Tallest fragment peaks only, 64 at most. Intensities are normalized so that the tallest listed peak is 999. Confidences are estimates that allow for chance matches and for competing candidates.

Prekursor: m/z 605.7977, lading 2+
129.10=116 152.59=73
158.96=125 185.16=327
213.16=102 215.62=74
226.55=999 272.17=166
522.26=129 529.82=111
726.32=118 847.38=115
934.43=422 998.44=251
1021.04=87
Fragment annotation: {"185.16": "a2", "998.44": "y9", "522.26": "y4", "726.32": "y6", "213.16": "b2"}
Putative peptide: VISGQGM(ox)PSYR (prob. 90%)
Elemental formula: C51H83N15O17S | Monoisotopic mass: 1209.5812 Da | Matched intensity: 29% | Bonds covered: 3 of 10 | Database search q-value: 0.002 | Protein match: DnaJ-domain-containing protein (DAEQUDRAFT_729832, A0A165NEC4) | Position in protein: 305-315

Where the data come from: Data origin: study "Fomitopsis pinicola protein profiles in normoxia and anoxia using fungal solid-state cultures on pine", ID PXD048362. The sample originates from Fomitopsis pinicola. Proteins were cut into peptides with trypsin. Data acquired on Orbitrap Exploris 480.